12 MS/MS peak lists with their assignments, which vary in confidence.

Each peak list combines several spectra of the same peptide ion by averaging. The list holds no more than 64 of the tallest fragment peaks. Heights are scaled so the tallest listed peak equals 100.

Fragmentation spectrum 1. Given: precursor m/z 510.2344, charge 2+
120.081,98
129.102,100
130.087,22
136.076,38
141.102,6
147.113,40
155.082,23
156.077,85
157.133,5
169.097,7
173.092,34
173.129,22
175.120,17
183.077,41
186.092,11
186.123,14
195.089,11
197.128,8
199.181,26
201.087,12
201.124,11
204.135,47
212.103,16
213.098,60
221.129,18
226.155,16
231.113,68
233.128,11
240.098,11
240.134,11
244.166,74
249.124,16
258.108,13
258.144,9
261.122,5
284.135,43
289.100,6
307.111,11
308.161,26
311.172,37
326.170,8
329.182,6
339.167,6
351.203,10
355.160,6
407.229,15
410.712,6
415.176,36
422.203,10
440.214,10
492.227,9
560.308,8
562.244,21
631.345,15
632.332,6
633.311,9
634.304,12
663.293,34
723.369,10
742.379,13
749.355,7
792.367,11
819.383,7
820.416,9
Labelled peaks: 156.077 (y_1 +H), 213.098 (y_2 +G), 284.135 (y_3 +A), 415.176 (y_4 +M), 562.244 (y_5 +F), 663.293 (y_6 +T), 819.383 (y_8 +GV), 201.087 (b_2 +EA), 258.108 (b_3 +G), 195.089 (y_2-H2O), 183.077 (b_2-H2O), 240.098 (b_3-H2O), 339.167 (b_4-H2O), 440.214 (b_5-H2O), 173.092 (a_2), 240.134 (internal-GVT-H2O), 258.144 (internal-GVT), 329.182 (internal-AGVT), 120.081 (Imm-F)
Peptide call: EAGVTFMAGH
Reliability: 99%
Next best: none found
Residues the ladder does not order: E1-A2

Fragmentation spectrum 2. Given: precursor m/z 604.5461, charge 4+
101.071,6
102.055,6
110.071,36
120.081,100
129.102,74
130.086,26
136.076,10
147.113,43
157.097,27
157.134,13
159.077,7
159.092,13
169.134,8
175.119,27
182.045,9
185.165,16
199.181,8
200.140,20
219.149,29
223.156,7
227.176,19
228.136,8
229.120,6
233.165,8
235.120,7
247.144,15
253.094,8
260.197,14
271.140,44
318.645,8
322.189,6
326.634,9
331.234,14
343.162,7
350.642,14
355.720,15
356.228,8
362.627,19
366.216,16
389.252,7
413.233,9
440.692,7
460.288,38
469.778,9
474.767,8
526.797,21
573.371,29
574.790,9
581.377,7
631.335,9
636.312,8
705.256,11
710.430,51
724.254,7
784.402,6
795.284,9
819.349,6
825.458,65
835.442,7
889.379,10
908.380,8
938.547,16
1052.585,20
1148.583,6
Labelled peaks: 147.113 (y_1 +K), 260.197 (y_2 +I), 331.234 (y_3 +A), 581.377 (y_5 +HI), 710.430 (y_6 +E), 355.720 (y_6^2), 1148.583 (y_10), 574.790 (y_10^2), 631.335 (y_11^2 +I), 724.254 (b_7), 795.284 (b_8 +A), 908.380 (b_9 +L), 129.102 (y_1-H2O), 130.086 (y_1-NH3), 228.136 (internal-GGL), 322.189 (internal-HIA), 102.055 (Imm-E), 110.071 (Imm-H), 120.081 (Imm-F)
Peptide call: DM(+15.99)GGLPDALFVIDADHEHIAIK with a sodium ion in place of a proton (+21.982 Da); the site is not settled
Reliability: 90%
Next best: none found

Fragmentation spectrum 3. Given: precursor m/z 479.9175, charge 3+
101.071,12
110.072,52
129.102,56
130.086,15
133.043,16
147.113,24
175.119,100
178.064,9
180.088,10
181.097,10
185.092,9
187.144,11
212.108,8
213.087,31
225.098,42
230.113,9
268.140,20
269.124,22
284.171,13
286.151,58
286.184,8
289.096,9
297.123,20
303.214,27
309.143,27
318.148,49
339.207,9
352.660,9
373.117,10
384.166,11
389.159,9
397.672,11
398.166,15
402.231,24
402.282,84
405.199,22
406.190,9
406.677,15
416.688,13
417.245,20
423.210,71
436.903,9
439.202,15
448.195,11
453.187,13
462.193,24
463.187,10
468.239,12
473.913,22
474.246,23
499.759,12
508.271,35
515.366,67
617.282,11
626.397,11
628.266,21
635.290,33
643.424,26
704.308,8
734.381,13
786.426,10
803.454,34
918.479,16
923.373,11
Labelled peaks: 175.119 (y_1 +R), 303.214 (y_2 +K), 402.282 (y_3 +V), 515.366 (y_4 +I), 643.424 (y_5 +Q), 803.454 (y_6 +C(+57.02)), 402.231 (y_6^2), 918.479 (y_7 +D), 508.271 (y_8^2 +P), 436.903 (y_10^3 +RH), 286.151 (b_2 +ER), 423.210 (b_3 +H), 212.108 (b_3^2), 635.290 (b_5 +PD), 318.148 (b_5^2), 398.166 (b_6^2 +C(+57.02)), 923.373 (b_7 +Q), 462.193 (b_7^2), 286.184 (y_2-NH3), 626.397 (y_5-NH3), 786.426 (y_6-NH3), 499.759 (y_8-NH3^2), 268.140 (b_2-H2O), 269.124 (b_2-NH3), 405.199 (b_3-H2O), 617.282 (b_5-H2O), 309.143 (b_5-H2O^2), 389.159 (b_6-H2O^2), 453.187 (b_7-H2O^2), 473.913 (prec-H2O^3), 474.246 (prec-NH3^3), 185.092 (internal-PD-CO), 213.087 (internal-PD), 289.096 (internal-C(+57.02)Q), 373.117 (internal-PDC(+57.02)), 101.071 (Imm-Q), 110.072 (Imm-H), 133.043 (Imm-C(cam))
Peptide call: ERHPDC(+57.02)QIVKR
Reliability: 99%
Next best: none found
Residues the ladder does not order: none

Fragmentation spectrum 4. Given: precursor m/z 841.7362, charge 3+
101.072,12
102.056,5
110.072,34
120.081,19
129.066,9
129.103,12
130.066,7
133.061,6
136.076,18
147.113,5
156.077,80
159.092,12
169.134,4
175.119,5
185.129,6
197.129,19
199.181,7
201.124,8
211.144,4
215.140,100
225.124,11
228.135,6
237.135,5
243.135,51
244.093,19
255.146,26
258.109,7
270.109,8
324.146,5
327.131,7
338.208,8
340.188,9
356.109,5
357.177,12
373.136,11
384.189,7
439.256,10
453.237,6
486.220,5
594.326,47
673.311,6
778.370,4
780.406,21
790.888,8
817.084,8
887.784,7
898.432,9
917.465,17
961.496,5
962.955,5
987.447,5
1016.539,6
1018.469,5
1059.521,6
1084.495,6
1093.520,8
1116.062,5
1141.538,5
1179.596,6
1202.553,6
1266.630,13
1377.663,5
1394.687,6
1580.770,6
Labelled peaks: 156.077 (y_1 +H), 255.146 (y_2 +V), 384.189 (y_3 +E), 594.326 (y_5 +PL), 780.406 (y_6 +W), 917.465 (y_7 +H), 1016.539 (y_8 +V), 1179.596 (y_9 +Y), 1266.630 (y_10 +S), 1394.687 (y_11 +Q), 1580.770 (y_12 +W), 790.888 (y_12^2), 898.432 (y_14^2 +SQ), 962.955 (y_15^2 +E), 1084.495 (y_17^2 +DQ), 243.135 (b_2 +EI), 237.135 (y_2-H2O), 1377.663 (y_11-NH3), 1018.469 (y_16-NH3^2), 225.124 (b_2-H2O), 338.208 (b_3-H2O), 453.237 (b_4-H2O), 102.056 (a_1), 215.140 (a_2), 211.144 (internal-PL), 244.093 (internal-DQ), 258.109 (internal-QE), 324.146 (internal-HW), 340.188 (internal-PLE), 357.177 (internal-IDQ), 373.136 (internal-DQE), 439.256 (internal-PLEV), 486.220 (internal-IDQE), 101.072 (Imm-Q), 110.072 (Imm-H), 136.076 (Imm-Y), 159.092 (Imm-W)
Peptide call: EIIDQESQWQSYVHWPLEVH
Reliability: 99%
Next best: none found
Residues the ladder does not order: E1-I2, D4-Q5, S7-Q8, P16-L17

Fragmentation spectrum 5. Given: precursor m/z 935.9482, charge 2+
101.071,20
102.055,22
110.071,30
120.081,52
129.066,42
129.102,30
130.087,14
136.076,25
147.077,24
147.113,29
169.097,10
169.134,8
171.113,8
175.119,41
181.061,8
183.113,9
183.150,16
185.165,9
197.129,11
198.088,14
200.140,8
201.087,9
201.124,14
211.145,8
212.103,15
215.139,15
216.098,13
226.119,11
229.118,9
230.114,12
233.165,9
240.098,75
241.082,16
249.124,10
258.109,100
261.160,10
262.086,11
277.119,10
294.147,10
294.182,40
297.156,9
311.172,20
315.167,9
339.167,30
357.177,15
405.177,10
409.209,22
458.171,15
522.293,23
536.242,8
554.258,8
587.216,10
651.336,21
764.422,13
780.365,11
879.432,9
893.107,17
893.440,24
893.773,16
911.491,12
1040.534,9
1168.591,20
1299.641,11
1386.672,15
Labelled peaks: 147.113 (y_1 +K), 294.182 (y_2 +F), 409.209 (y_3 +D), 522.293 (y_4 +L), 651.336 (y_5 +E), 764.422 (y_6 +L), 911.491 (y_7 +F), 1040.534 (y_8 +E), 1168.591 (y_10 +GA), 1299.641 (y_11 +M), 1386.672 (y_12 +S), 258.109 (b_2 +EQ), 357.177 (b_3 +V), 129.102 (y_1-H2O), 130.087 (y_1-NH3), 240.098 (b_2-H2O), 241.082 (b_2-NH3), 339.167 (b_3-H2O), 554.258 (b_5-H2O), 102.055 (a_1), 230.114 (a_2), 129.066 (internal-GA), 198.088 (internal-QS-H2O), 201.087 (internal-AE), 201.124 (internal-LD-CO), 216.098 (internal-QS), 229.118 (internal-LD), 233.165 (internal-FL-CO), 249.124 (internal-EF-CO), 261.160 (internal-FL), 277.119 (internal-EF), 297.156 (internal-VQS-H2O), 315.167 (internal-VQS), 405.177 (internal-GAEF), 101.071 (Imm-Q), 120.081 (Imm-F)
Peptide call: EQVQSMGAEFLELDFK
Reliability: 99%
Next best: none found
Residues the ladder does not order: E1-Q2, G7-A8

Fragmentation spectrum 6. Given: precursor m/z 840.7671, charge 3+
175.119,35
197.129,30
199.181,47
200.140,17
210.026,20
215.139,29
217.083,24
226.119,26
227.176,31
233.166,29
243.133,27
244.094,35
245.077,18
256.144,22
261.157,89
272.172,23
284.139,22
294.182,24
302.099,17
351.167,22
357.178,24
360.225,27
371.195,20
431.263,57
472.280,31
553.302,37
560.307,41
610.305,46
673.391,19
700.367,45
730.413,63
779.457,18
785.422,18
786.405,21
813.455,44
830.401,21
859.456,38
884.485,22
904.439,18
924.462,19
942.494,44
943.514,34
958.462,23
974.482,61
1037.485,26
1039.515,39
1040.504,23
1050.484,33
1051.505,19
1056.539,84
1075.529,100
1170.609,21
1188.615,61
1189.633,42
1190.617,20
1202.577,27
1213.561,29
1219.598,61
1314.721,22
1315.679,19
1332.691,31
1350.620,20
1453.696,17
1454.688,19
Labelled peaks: 261.157 (y_2 +NK), 360.225 (y_3 +V), 431.263 (y_4 +A), 560.307 (y_5 +E), 673.391 (y_6 +L), 730.413 (y_7 +G), 859.456 (y_8 +E), 974.482 (y_9 +D), 1075.529 (y_10 +T), 1188.615 (y_11 +L), 553.302 (b_5), 700.367 (b_6 +F), 813.455 (b_7 +L), 942.494 (b_8 +E), 1056.539 (b_9 +N), 1219.598 (b_10 +Y), 610.305 (b_10^2), 1332.691 (b_11 +L), 924.462 (b_16^2), 1170.609 (y_11-H2O), 1040.504 (y_18-NH3^2), 1039.515 (b_9-NH3), 1202.577 (b_10-NH3), 197.129 (a_2), 199.181 (internal-LL-CO), 200.140 (internal-AK), 215.139 (internal-LT), 217.083 (internal-TD), 227.176 (internal-LL), 243.133 (internal-LE), 244.094 (internal-EN), 245.077 (internal-DE), 302.099 (internal-DEG), 357.178 (internal-LEN), 371.195 (internal-GLEA), 1189.633 (y_11 iso1), 1190.617 (y_11 iso2)
Peptide call: E(-18.01)LAKEFLENYLLTDEGLEAVNK
Reliability: 99%
Next best: none found
Residues the ladder does not order: E1-E5, N21-K22

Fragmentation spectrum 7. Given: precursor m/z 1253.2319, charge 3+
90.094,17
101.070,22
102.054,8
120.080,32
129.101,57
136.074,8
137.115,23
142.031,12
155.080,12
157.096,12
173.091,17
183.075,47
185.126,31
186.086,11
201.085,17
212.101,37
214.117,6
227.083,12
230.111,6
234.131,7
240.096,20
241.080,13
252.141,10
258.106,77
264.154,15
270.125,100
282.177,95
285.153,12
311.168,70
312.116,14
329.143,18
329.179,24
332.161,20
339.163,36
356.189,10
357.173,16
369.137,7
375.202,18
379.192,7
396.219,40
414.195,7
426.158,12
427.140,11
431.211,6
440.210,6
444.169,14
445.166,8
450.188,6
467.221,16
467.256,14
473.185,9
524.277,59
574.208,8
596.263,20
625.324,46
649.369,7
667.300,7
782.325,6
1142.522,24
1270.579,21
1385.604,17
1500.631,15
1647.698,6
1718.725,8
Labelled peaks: 201.085 (b_2 +EA), 258.106 (b_3 +G), 357.173 (b_4 +V), 183.075 (b_2-H2O), 240.096 (b_3-H2O), 339.163 (b_4-H2O), 467.221 (b_5-H2O), 596.263 (b_6-H2O), 667.300 (b_7-H2O), 782.325 (b_8-H2O), 102.054 (a_1), 173.091 (a_2), 230.111 (a_3), 329.179 (a_4), 285.153 (internal-GVQ), 329.143 (internal-QEA), 356.189 (internal-AGVQ), 414.195 (internal-GVQE), 444.169 (internal-QEAD), 101.070 (Imm-Q), 120.080 (Imm-F), 136.074 (Imm-Y), 445.166 (internal-QEAD iso1)
Peptide call: EAGVQEADFLAN(+0.98)VDKLSEDAFDDQC(+57.02)TGAN(+0.98)PRYPL
Reliability: 50%
Next best: EAGVQEADFLANVDKLSEDAFDDQC(+57.02)TGAN(+0.98)PR(+0.98)YPL, probability 5%
Same sequence; the site is what is uncertain.

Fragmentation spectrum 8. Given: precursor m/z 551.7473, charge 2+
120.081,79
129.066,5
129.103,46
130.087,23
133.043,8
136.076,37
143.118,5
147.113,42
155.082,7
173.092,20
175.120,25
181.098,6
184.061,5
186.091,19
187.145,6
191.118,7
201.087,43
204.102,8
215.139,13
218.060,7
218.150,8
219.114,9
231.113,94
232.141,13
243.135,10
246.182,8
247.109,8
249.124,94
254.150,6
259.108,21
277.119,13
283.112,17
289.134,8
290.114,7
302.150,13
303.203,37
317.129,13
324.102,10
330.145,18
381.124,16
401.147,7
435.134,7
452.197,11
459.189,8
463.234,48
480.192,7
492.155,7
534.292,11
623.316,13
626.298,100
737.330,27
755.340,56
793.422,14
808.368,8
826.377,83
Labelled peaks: 147.113 (y_1 +K), 246.182 (y_2 +V), 303.203 (y_3 +G), 463.234 (y_4 +C(+57.02)), 626.298 (y_5 +Y), 755.340 (y_6 +E), 826.377 (y_7 +A), 277.119 (b_2 +EF), 129.103 (y_1-H2O), 130.087 (y_1-NH3), 737.330 (y_6-H2O), 808.368 (y_7-H2O), 259.108 (b_2-H2O), 330.145 (b_3-H2O), 459.189 (b_4-H2O), 249.124 (a_2), 173.092 (internal-AE-CO), 191.118 (internal-FA-CO), 201.087 (internal-AE), 218.060 (internal-C(+57.02)G), 219.114 (internal-FA), 317.129 (internal-C(+57.02)GV), 324.102 (internal-YC(+57.02)), 381.124 (internal-YC(+57.02)G), 480.192 (internal-YC(+57.02)GV), 120.081 (Imm-F), 133.043 (Imm-C(cam)), 136.076 (Imm-Y)
Peptide call: EFAEYC(+57.02)GVK
Reliability: 99%
Next best: none found
Residues the ladder does not order: E1-F2

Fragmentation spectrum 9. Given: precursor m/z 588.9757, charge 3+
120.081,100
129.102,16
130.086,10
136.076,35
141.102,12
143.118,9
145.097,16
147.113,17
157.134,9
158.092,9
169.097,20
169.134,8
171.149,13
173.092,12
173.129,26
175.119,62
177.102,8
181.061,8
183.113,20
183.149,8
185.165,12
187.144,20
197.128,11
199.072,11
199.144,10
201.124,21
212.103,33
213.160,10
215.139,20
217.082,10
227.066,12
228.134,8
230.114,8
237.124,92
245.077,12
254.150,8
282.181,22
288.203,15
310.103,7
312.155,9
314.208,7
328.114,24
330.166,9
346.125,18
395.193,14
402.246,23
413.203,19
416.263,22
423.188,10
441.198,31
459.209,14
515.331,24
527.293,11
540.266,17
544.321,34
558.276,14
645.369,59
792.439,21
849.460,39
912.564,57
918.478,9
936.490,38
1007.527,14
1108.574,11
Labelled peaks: 175.119 (y_1 +R), 288.203 (y_2 +L), 416.263 (y_3 +Q), 544.321 (y_4 +Q), 645.369 (y_5 +T), 792.439 (y_6 +F), 849.460 (y_7 +G), 936.490 (y_8 +S), 1007.527 (y_9 +A), 1108.574 (y_10 +T), 245.077 (b_2 +ED), 346.125 (b_3 +T), 459.209 (b_4 +L), 558.276 (b_5 +V), 158.092 (y_1-NH3), 527.293 (y_4-NH3), 918.478 (y_8-H2O), 227.066 (b_2-H2O), 328.114 (b_3-H2O), 441.198 (b_4-H2O), 540.266 (b_5-H2O), 217.082 (a_2), 145.097 (internal-TA-CO), 171.149 (internal-VV-CO), 173.092 (internal-TA), 173.129 (internal-VT-CO), 183.113 (internal-VT-H2O), 185.165 (internal-LV-CO), 187.144 (internal-TL-CO), 197.128 (internal-TL-H2O), 199.144 (internal-VV), 201.124 (internal-VT), 212.103 (internal-TQ-H2O), 213.160 (internal-LV), 215.139 (internal-TL), 230.114 (internal-TQ), 312.155 (internal-DTL-H2O), 314.208 (internal-TLV), 330.166 (internal-DTL), 120.081 (Imm-F)
Peptide call: EDTLVVTASGFTQQLR
Reliability: 99%
Next best: none found
Residues the ladder does not order: E1-D2

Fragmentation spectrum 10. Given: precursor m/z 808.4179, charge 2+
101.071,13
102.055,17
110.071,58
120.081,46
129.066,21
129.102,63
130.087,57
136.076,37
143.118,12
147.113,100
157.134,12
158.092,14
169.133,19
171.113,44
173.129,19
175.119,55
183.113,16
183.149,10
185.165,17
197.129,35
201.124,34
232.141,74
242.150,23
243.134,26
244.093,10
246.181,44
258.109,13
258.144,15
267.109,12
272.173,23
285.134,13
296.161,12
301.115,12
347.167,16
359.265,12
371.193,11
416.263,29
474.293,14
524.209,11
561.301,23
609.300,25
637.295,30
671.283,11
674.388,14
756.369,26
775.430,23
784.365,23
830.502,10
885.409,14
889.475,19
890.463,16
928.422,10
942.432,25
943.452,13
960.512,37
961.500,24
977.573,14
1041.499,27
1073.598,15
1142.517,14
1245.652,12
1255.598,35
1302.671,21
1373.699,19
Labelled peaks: 175.119 (y_1 +R), 232.141 (y_2 +G), 347.167 (y_3 +D), 561.301 (y_5 +TI), 674.388 (y_6 +L), 775.430 (y_7 +T), 889.475 (y_8 +N), 960.512 (y_9 +A), 1073.598 (y_10 +L), 1245.652 (y_12 +GN(+0.98)), 1302.671 (y_13 +G), 1373.699 (y_14 +A), 243.134 (b_2 +EI), 371.193 (b_4 +AG), 158.092 (y_1-NH3), 296.161 (b_3-H2O), 102.055 (a_1), 242.150 (internal-IAG), 301.115 (internal-AGGN(+0.98)), 961.500 (y_9 iso1)
Peptide call: EIAGGN(+0.98)LANTLTIDGR
Reliability: 99%
Next best: none found
Residues the ladder does not order: E1-I2, G5-N6, T12-I13

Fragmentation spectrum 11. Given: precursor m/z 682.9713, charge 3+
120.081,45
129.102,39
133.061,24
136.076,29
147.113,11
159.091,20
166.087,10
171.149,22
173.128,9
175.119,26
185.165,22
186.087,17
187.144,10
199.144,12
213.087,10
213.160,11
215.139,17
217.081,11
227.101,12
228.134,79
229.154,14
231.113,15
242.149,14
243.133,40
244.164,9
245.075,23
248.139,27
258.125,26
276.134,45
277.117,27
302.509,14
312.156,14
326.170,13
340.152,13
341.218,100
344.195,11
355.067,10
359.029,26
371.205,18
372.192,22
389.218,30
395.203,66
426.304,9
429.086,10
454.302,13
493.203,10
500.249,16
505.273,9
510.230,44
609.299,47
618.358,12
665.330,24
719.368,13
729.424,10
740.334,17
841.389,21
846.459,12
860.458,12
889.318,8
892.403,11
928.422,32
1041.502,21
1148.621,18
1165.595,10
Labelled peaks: 175.119 (y_1 +R), 395.203 (y_3 +GY), 510.230 (y_4 +N(+0.98)), 609.299 (y_5 +V), 740.334 (y_6 +M), 841.389 (y_7 +T), 928.422 (y_8 +S), 1041.502 (y_9 +I), 245.075 (b_2 +ED), 493.203 (y_4-NH3), 340.152 (b_3-H2O), 889.318 (b_8-H2O), 217.081 (a_2), 136.076 (Imm-Y)
Peptide call: EDIMSDDTVISTMVN(+0.98)GYR
Reliability: 99%
Next best: none found
Residues the ladder does not order: E1-D2, I3-V9, G16-Y17

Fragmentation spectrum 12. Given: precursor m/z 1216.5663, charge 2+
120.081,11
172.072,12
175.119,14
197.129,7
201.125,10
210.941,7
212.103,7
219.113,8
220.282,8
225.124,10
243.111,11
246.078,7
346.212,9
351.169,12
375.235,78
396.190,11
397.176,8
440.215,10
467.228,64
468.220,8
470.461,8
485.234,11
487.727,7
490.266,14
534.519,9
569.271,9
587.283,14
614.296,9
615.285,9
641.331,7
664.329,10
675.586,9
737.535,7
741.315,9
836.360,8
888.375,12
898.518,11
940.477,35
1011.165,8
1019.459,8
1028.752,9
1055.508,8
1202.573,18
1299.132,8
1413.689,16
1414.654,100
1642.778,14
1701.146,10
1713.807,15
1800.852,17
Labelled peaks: 175.119 (y_1 +R), 375.235 (y_3 +TV), 490.266 (y_4 +N(+0.98)), 664.329 (y_6 +SS), 940.477 (y_8 +LY), 1055.508 (y_9 +D), 1202.573 (y_10 +F), 1414.654 (y_12 +PD), 1642.778 (y_14 +DI), 1713.807 (y_15 +A), 1800.852 (y_16 +S), 485.234 (b_5), 225.124 (b_2-H2O), 396.190 (b_4-H2O), 397.176 (b_4-NH3), 467.228 (b_5-H2O), 468.220 (b_5-NH3), 614.296 (b_6-H2O), 615.285 (b_6-NH3), 888.375 (b_9-NH3), 172.072 (internal-GN), 201.125 (internal-TV), 219.113 (internal-AF), 243.111 (internal-GNA), 120.081 (Imm-F)
Peptide call: ELGNAFSADIPDFDLYSSN(+0.98)TVR
Reliability: 99%
Next best: none found
Residues the ladder does not order: E1-A5, D9-I10, P11-D12, L15-Y16, T20-V21

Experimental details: Taxonomy: Escherichia coli. Dissociation method: HCD.